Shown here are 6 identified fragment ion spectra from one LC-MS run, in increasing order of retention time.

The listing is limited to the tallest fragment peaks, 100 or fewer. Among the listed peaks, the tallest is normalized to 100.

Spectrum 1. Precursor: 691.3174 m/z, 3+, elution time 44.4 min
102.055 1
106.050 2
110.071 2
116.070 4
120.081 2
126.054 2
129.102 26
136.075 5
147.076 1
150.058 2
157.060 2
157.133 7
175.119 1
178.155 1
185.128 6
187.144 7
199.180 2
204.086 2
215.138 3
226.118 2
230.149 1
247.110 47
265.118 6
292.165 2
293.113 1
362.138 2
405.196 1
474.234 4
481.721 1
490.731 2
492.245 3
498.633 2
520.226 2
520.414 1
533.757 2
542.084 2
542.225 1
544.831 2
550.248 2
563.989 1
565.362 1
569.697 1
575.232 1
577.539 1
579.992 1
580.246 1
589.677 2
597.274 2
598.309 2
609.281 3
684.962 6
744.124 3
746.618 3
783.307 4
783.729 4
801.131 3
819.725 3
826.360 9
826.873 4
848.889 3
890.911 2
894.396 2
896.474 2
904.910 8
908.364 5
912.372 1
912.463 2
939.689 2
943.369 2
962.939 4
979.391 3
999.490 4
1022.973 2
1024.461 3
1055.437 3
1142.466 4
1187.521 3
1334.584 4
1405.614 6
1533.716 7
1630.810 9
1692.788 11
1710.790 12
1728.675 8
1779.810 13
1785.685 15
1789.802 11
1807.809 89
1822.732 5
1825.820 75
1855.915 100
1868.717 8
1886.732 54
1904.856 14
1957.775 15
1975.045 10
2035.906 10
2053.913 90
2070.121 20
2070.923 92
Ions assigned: 150.058: y1; 247.110: y2; 362.138: y3; 908.364: y8; 1055.437: y9; 1142.466: y10; 826.360: y14²⁺; 1779.810: y15; 293.113: b2; 492.245: b4; 1710.790: b14; 1825.820: b15; 962.939: y16-H2O²⁺; 474.234: b4-H2O; 912.463: b7-H2O; 999.490: b8-H2O; 1692.788: b14-H2O; 1807.809: b15-H2O; 904.910: b15-NH3²⁺; 1904.856: b16-H2O; 102.055: a1; 265.118: a2; 120.081: imm(F); 136.075: imm(Y)
Best hit: EYKAFYKSFSKESDDPM
Probability correct: 99%
Mods: none
Share of listed intensity explained: 34%
Species: Bos taurus

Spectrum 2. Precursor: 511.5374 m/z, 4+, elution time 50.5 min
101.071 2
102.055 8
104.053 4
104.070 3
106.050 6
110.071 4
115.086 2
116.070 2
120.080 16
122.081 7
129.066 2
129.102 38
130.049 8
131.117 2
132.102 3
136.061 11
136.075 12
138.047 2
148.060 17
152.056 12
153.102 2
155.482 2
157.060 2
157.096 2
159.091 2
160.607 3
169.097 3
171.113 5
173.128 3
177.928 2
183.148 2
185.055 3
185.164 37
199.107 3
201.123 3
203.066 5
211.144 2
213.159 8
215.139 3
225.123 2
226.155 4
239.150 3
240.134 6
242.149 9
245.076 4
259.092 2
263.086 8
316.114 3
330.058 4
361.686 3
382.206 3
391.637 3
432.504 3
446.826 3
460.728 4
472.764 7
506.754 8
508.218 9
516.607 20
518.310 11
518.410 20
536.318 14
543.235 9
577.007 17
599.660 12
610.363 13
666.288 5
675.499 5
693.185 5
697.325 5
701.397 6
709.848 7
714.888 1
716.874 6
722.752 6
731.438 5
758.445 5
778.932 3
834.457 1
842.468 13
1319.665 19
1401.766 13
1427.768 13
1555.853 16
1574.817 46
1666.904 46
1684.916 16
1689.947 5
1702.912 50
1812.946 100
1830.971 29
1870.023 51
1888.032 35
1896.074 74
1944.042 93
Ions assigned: 148.060: y1; 263.086: y2; 1319.665: y11; 716.874: y12²⁺; 1574.817: y14; 1702.912: y15; 1830.971: y16; 1944.042: y17; 213.159: b2; 1896.074: b17; 130.049: y1-H2O; 245.076: y2-H2O; 1684.916: y15-H2O; 1812.946: y16-H2O; 226.155: b4-H2O²⁺; 185.164: a2; 173.128: int. LS-CO; 185.055: int. SD-H2O; 201.123: int. LS; 203.066: int. SD; 242.149: int. IQ; 101.071: imm(Q); 102.055: imm(E); 104.053: imm(M)
Best hit: VIQKAAIQALRKMELSDE
Probability correct: 90%
Mods: none
Share of listed intensity explained: 49%
Species: Bos taurus

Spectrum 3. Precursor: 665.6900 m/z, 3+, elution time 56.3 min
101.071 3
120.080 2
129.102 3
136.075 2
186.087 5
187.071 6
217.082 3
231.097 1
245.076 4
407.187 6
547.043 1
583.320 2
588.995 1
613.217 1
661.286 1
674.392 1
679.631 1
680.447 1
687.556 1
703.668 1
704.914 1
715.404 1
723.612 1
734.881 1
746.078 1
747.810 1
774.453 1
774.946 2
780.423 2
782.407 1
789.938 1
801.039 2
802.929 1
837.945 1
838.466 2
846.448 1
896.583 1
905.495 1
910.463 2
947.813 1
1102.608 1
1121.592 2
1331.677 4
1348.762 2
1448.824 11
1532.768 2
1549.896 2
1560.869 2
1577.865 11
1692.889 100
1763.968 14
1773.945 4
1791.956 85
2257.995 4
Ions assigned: 245.076: b2; 846.448: b7; 674.392: b11²⁺; 1448.824: b12; 1577.865: b13; 1692.889: b14; 1791.956: b15; 186.087: y2-H2O; 187.071: y2-NH3; 780.423: b13-H2O²⁺; 837.945: b14-H2O²⁺; 1773.945: b15-H2O; 217.082: a2; 1763.968: a15; 231.097: int. TE; 101.071: imm(Q); 120.080: imm(F)
Best hit: DEVAFRKFKLITEDVQG
Probability correct: 99%
Mods: none
Share of listed intensity explained: 80%

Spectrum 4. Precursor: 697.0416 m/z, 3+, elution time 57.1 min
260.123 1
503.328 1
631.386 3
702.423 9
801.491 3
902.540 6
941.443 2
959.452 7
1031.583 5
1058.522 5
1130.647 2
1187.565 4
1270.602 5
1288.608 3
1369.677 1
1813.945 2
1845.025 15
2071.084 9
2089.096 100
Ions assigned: 503.328: y4; 631.386: y5; 702.423: y6; 801.491: y7; 902.540: y8; 1031.583: y9; 1130.647: y10; 1845.025: y16; 959.452: b8; 1058.522: b9; 1187.565: b10; 1288.608: b11; 941.443: b8-H2O; 1270.602: b11-H2O; 1369.677: b12-H2O; 2089.096: prec
Best hit: EDLRSWTAVETVAQISKR
Probability correct: 90%
Mods: none
Share of listed intensity explained: 94%

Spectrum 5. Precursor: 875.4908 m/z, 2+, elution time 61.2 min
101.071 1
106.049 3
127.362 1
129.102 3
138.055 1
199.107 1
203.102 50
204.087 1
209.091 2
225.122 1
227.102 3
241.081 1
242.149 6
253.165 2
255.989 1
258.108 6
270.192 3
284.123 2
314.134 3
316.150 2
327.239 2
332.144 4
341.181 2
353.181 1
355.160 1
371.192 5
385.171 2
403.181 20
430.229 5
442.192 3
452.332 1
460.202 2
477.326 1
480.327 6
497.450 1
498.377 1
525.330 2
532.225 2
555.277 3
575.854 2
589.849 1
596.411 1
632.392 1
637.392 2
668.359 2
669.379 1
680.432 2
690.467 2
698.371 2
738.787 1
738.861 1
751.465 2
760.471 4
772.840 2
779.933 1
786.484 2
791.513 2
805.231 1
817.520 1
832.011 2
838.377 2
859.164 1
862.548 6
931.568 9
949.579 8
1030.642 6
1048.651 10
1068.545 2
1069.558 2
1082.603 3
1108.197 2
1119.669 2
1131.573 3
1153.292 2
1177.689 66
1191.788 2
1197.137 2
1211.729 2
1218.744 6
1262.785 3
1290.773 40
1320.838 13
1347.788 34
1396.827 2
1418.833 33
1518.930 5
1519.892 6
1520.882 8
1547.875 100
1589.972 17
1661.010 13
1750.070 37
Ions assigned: 106.049: y1; 203.102: y2; 332.144: y3; 460.202: y4; 270.192: b2; 480.327: b4; 690.467: b6; 791.513: b7; 862.548: b8; 949.579: b9; 1048.651: b10; 1177.689: b11; 1290.773: b12; 1418.833: b13; 1547.875: b14; 314.134: y3-H2O; 442.192: y4-H2O; 555.277: y5-H2O; 253.165: b2-NH3; 931.568: b9-H2O; 1030.642: b10-H2O; 452.332: a4; 1262.785: a12; 199.107: int. EP-CO; 209.091: int. EP-H2O; 227.102: int. EP; 242.149: int. IQ; 258.108: int. QE; 316.150: int. SVE; 353.181: int. EIQ-H2O; 355.160: int. QEP; 371.192: int. EIQ; 101.071: imm(Q)
Best hit: LRPIPITASVEIQEPS
Probability correct: 99%
Mods: none
Share of listed intensity explained: 61%
Species: Bos taurus

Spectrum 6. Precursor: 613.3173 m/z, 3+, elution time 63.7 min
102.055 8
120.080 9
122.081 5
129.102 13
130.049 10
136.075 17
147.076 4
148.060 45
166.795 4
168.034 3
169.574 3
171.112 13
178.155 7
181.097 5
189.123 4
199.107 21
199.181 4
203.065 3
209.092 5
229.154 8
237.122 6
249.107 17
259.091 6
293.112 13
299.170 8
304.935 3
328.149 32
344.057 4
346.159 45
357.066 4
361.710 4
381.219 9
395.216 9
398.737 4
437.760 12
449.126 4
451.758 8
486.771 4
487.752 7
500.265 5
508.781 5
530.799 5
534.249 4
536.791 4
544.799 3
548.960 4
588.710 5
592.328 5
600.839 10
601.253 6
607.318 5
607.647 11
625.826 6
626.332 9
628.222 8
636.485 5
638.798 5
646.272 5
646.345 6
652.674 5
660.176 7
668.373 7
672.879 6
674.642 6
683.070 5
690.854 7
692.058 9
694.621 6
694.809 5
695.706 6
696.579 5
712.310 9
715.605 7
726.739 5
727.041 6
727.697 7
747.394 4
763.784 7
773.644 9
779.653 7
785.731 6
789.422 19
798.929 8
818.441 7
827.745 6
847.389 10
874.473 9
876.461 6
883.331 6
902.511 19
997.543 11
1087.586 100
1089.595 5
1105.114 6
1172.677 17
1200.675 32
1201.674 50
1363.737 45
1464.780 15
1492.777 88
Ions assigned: 148.060: y1; 249.107: y2; 346.159: y3; 789.422: b6; 395.216: b6²⁺; 902.511: b7; 451.758: b7²⁺; 508.781: b8²⁺; 1087.586: b9; 1200.675: b10; 600.839: b10²⁺; 1363.737: b11; 1492.777: b12; 130.049: y1-H2O; 328.149: y3-H2O; 500.265: b8-NH3²⁺; 592.328: b10-NH3²⁺; 1172.677: a10; 1464.780: a12; 607.318: prec-H2O³⁺; 607.647: prec-NH3³⁺; 171.112: int. PT-CO; 181.097: int. PT-H2O; 199.107: int. PT; 293.112: int. YE; 299.170: int. INA; 102.055: imm(E); 120.080: imm(F); 136.075: imm(Y)
Best hit: DKRFEIINAIYEPTE
Probability correct: 99%
Mods: none
Share of listed intensity explained: 57%

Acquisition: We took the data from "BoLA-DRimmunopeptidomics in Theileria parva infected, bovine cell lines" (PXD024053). In terms of species, the sample is from Bos taurus. Immunopeptidomics of Theileria parva-infected bovine lymphocyte cell lines with defined BoLA genotypes, to identify parasite peptides presented by BoLA-I and BoLA-DR as candidate T-cell antigens. These runs hold BoLA-DR (ILA-21) eluted peptides from individual cell lines, split into pooled odd and even HPLC fractions. The peptides were measured without protease digestion.